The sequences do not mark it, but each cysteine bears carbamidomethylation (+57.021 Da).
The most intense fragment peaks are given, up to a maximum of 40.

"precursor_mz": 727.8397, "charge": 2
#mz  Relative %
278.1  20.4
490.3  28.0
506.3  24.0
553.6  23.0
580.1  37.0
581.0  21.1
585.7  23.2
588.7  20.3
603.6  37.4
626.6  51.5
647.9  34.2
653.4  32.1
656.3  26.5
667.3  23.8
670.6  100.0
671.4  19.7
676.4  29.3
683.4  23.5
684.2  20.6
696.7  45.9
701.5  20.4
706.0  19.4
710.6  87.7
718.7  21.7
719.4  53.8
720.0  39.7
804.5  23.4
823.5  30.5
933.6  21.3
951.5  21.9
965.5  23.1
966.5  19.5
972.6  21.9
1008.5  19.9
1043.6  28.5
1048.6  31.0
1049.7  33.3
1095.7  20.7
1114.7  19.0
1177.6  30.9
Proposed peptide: DYQDEKADVIMK
Match confidence: 99%
Elemental formula: C62H99N15O23S | Monoisotopic mass: 1453.6759 Da | Bond coverage: 7 of 11 | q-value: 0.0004 | Protein: Uncharacterized protein (CHLRE_02g103550v5, A8I4H4) | Protein positions: 83-94 | Protein's organism: Chlamydomonas reinhardtii | Observed mass: 1453.665 Da | Order not fixed by the main ion series: Y2-Q3, A7-D8, V9-I10, M11-K12
Annotation:
- 670.6: y11++
- 1048.6: y9+
- 1177.6: b10+
- 676.4: y6+
- 490.3: y4+
- 804.5: y7+
- 965.5: b8+
- 933.6: y8+
- 278.1: y2+

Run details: Organism of origin: Chlamydomonas reinhardtii. Conditions of this sample: run type: fraction series; strain: UTEX 2337 (cell wall-less); material: whole cells; extract: nuclear extract (CelLytic PN kit); method: size exclusion fractionation (BioSep-SEC-s4000), Orbitrap Fusion; fraction: 34. For digestion, trypsin was used. Fragment tolerance: 0.5 m/z.